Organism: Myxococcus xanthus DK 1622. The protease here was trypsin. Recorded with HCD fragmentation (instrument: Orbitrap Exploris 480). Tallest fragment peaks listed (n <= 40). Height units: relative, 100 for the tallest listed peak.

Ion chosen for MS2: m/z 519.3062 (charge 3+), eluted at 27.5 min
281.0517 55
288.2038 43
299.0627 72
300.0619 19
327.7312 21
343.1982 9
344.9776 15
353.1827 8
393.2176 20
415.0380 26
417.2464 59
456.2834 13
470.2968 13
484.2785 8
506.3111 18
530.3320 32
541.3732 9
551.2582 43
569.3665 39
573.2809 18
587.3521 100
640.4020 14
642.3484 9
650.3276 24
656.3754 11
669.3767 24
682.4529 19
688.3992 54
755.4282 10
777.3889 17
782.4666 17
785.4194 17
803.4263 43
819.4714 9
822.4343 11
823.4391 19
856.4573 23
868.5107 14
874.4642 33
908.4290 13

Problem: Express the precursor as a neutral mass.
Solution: Evaluating 3 × (m/z − 1.00728) gives 1554.897 Da.

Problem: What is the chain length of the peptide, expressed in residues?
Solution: The peptide is 14 residues long.

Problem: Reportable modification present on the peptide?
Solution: No, nothing to report.

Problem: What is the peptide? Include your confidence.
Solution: ILKDVIADTGIELR 99%

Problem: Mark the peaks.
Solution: 288.2038: y2; 343.1982: internal KDV; 417.2464: y3; 456.2834: internal LKDV; 470.2968: b4; 530.3320: y4; 541.3732: a5; 569.3665: b5; 587.3521: y5; 682.4529: b6; 688.3992: y6; 785.4194: y7-H2O; 803.4263: y7; 856.4573: y8-H2O; 868.5107: b8; 874.4642: y8